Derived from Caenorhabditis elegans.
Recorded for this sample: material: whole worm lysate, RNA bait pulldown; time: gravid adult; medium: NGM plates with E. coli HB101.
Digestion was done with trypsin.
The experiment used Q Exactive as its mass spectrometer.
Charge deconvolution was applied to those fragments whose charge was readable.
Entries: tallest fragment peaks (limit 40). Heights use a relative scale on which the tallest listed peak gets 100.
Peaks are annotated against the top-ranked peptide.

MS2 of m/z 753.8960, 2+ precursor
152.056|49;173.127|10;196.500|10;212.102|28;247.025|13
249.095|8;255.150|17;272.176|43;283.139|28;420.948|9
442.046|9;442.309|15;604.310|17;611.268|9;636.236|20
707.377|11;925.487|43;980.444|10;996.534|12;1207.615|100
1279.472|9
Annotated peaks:
707.377 → y6+
925.487 → y8+
996.534 → y9+
1207.615 → y11+
604.310 → y11++
272.176 → a2+
212.102 → int(PN)
283.139 → int(PNA)
Peptide call: WLPNAAFLQSFGR
Chance of being right: 0.90
Alternative assignments: -
Molecular formula: C72H103N19O17
Theoretical neutral mass: 1505.7779 Da
Backbone bonds with an ion: 4 of 12
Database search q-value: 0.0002
Taxon: Caenorhabditis elegans
Order not fixed by the main ion series: W1-L2, P3-N4, A6-F7, L8-R13